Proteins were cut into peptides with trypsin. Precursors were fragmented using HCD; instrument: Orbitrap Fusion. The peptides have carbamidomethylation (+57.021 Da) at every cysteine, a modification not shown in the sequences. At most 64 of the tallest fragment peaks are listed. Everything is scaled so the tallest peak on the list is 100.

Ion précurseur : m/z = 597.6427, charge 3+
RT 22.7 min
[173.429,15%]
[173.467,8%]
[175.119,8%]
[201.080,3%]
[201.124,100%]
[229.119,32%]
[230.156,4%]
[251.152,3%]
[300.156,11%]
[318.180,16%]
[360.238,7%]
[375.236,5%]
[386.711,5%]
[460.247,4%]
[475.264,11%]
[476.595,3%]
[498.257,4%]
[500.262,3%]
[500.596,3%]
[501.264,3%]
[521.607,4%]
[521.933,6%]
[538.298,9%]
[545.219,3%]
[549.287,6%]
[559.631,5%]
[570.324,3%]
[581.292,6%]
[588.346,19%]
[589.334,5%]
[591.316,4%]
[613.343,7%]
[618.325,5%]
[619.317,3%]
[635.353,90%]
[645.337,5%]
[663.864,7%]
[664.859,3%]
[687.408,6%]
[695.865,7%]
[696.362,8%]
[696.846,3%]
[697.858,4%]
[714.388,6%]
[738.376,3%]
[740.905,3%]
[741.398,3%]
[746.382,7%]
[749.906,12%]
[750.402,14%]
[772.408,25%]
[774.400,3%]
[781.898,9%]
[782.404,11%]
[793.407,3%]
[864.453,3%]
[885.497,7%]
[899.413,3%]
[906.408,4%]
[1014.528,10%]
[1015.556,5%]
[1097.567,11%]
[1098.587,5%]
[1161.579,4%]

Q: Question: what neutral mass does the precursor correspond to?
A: 1789.906 Da, obtained as 3 × (m/z − 1.00728).

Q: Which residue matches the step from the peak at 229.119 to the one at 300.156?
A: The interval measures 71.037 and matches alanine (A), residue mass 71.037.

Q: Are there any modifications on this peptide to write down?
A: Yes, the following: oxidation on M7.

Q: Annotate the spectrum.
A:
y1: 175.119
y3: 375.236
y4: 538.298
y5: 635.353
y5^2: 318.180
y6: 772.408
y6^2: 386.711
y7: 885.497
y8: 1014.528
y9: 1161.579
y9^2: 581.292
y10^2: 645.337
y11^2: 695.865
y12^2: 746.382
y13^2: 781.898
y13^3: 521.607
b2: 229.119
b3: 300.156
y5-NH3: 618.325
y10-CH4SO^2: 613.343
y11-CH4SO^2: 663.864
y12-CH4SO^2: 714.388
y13-CH4SO^2: 749.906
a2: 201.124
int. LH: 251.152
y11^2 iso1: 696.362
y13-CH4SO^2 iso1: 750.402
y13^2 iso1: 782.404

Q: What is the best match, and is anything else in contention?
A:
  DIATTKM[Oxidation]ELHPYTVR [99%]